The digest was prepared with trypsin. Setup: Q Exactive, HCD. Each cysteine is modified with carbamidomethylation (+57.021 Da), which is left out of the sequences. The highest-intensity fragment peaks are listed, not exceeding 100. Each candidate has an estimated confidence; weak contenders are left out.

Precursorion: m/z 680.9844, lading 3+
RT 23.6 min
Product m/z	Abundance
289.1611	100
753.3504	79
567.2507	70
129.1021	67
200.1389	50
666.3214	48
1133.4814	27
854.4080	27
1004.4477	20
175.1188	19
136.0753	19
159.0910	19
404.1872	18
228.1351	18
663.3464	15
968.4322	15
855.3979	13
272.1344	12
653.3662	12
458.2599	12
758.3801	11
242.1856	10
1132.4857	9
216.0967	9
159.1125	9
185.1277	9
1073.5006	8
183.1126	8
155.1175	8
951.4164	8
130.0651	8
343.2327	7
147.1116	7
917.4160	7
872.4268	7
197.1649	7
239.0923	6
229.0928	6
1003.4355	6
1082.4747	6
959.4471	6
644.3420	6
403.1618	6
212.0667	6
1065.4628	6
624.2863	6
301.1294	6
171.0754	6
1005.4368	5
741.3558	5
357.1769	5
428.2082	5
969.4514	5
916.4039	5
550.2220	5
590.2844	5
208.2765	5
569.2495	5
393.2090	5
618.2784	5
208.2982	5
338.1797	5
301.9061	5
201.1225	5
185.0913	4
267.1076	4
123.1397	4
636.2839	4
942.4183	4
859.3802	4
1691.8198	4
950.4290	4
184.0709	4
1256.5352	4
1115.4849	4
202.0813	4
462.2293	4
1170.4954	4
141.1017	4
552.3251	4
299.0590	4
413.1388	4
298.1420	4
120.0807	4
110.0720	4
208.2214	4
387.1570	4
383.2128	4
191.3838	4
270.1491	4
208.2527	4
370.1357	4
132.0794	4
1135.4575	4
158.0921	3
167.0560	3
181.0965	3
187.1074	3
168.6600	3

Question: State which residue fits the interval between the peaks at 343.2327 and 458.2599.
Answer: With a residue mass of 115.0269, aspartate (D) matches the gap of 115.0272.

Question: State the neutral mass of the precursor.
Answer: Subtract 1.00728 from the m/z and multiply the result by 3: 2039.931 Da.

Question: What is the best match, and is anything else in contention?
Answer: KITDWNNSNNTSVYDNR
Chance of being right: 99%

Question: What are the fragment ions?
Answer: 289.1611 [y2] | 753.3504 [y6] | 567.2507 [y4] | 666.3214 [y5] | 854.4080 [y7] | 175.1188 [y1] | 136.0753 [immonium Y] | 159.0910 [immonium W] | 404.1872 [y3] | 968.4322 [y8] | 855.3979 [b7-NH3] | 272.1344 [y2-NH3] | 458.2599 [b4] | 758.3801 [b6] | 242.1856 [b2] | 216.0967 [internal-NT] | 159.1125 [internal-SV-CO] | 1073.5006 [b9] | 951.4164 [y8-NH3] | 343.2327 [b3] | 872.4268 [b7] | 229.0928 [internal-NN] | 1082.4747 [y9] | 959.4471 [b8] | 644.3420 [b5] | 403.1618 [internal-TDW] | 1065.4628 [y9-NH3] | 301.1294 [internal-WN] | 741.3558 [b6-NH3] | 428.2082 [b7-NH3^2+] | 550.2220 [y4-NH3] | 636.2839 [b11-NH3^2+] | 942.4183 [b8-NH3] | 950.4290 [y8-H2O] | 184.0709 [internal-NS-H2O] | 202.0813 [internal-NS] | 387.1570 [y3-NH3] | 158.0921 [y1-NH3] | 187.1074 [internal-SV]

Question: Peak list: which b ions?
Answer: b2, b3, b4, b5, b6, b7, b8 and b9.

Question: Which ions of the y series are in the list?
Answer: y1, y2, y3, y4, y5, y6, y7, y8 and y9.